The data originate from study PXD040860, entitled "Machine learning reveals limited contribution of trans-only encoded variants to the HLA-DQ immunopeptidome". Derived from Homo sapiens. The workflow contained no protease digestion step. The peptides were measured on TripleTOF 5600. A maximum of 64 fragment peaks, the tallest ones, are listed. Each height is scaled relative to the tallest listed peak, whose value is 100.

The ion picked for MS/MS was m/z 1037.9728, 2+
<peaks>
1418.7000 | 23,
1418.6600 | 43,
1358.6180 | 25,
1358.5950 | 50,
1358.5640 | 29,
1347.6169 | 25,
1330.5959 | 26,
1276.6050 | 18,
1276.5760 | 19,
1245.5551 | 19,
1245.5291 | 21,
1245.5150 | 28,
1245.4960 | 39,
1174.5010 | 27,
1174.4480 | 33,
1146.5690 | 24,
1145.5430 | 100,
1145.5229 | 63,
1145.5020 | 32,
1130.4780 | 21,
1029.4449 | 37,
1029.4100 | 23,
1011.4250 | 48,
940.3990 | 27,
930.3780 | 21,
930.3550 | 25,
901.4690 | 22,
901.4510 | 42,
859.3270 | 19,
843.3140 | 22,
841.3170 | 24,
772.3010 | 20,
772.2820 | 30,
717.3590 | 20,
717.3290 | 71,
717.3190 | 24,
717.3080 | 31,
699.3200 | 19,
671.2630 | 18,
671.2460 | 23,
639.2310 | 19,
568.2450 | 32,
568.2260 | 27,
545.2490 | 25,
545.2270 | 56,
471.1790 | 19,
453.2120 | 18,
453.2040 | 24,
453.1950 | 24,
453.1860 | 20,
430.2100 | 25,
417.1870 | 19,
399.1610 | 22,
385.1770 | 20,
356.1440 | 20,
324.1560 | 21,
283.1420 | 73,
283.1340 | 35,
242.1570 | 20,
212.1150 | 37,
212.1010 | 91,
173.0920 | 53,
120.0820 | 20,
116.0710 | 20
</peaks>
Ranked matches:
1. APPEEDCTSVTDLPNAFDGP (confidence 0.90)
Molecular formula: C88H131N21O35S
Calculated mass: 2073.8837 Da
Precursor mass error: +22.8 ppm
Explained intensity: 42%
From protein: CD44 antigen (CD44, P16070)
Position in protein: 123-142
Residues whose order the peaks leave open: A1-T8, P14-D18
Fragment assignments: 116.07: y1, 120.08: imm F, 173.09: y2, 283.14: int PNA, 324.16: int PPE, 356.14: int PEE, 417.19: y4-H2O, 430.21: int PNAF, 453.20: int PPEE, 471.18: int PEED, 545.23: int PNAFD, 568.23: int PPEED, 699.32: y7-H2O, 717.32: y7, 843.31: b8, 930.36: b9, 1011.43: b10-H2O, 1029.41: b10, 1029.44: prec-NH3++, 1130.48: b11, 1145.54: y11, 1245.50: b12, 1330.60: a13, 1358.56: b13, 1418.66: y14-H2O